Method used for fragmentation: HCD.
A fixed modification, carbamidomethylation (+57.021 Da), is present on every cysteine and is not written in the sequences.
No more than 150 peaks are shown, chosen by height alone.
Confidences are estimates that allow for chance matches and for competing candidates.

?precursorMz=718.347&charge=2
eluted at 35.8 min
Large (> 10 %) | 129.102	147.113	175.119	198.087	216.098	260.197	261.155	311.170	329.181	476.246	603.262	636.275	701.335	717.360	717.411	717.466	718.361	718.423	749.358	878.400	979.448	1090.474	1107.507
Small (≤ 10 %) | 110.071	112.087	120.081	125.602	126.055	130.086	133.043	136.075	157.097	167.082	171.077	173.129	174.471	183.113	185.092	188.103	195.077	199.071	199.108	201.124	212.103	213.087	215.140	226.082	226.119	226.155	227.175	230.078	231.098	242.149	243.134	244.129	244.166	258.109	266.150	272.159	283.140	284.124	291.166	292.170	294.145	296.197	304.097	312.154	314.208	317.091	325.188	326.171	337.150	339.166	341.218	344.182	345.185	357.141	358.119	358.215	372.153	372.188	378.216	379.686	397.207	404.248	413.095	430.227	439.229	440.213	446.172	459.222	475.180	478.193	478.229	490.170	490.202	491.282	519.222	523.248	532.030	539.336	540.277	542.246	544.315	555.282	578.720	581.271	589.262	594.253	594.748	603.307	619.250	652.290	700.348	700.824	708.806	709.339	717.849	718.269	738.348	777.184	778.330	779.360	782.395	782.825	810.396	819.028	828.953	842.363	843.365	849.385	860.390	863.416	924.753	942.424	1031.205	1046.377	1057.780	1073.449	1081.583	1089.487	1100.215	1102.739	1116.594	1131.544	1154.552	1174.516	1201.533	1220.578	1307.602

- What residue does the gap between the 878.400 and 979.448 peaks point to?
  The gap comes to 101.048. The residue that fits is threonine (T), residue mass 101.048.

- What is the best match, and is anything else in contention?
  QSLQTEICSQNK
Estimated probability: 99%
Also possible: -

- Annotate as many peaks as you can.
  y1-H2O	129.10
y1-NH3	130.09
C(cam) immonium	133.04
y1	147.11
int(SL-CO)	173.13
int(SL-H2O)	183.11
a2	188.10
b2-H2O	198.09
b2-NH3	199.07
int(SL)	201.12
int(TE-H2O)	213.09
int(EI-CO)	215.14
b2	216.10
int(TE)	231.10
int(LQ)	242.15
int(EI)	243.13
y2-NH3	244.13
y2	261.16
b3-H2O	311.17
b3-NH3	312.15
int(TEI-H2O)	326.17
b3	329.18
int(TEI)	344.18
y3-NH3	372.19
int(SLQT)	430.23
b4-H2O	439.23
b4-NH3	440.21
y4-NH3	459.22
y4	476.25
int(CSQN)	490.17
b5-H2O	540.28
y5-NH3	619.25
y5	636.28
precursor-H2O++	709.34
y6	749.36
b7-H2O	782.40
y7-H2O	860.39
y7	878.40
b8-H2O	942.42
y8	979.45
y9-H2O	1089.49
y9-NH3	1090.47
y9	1107.51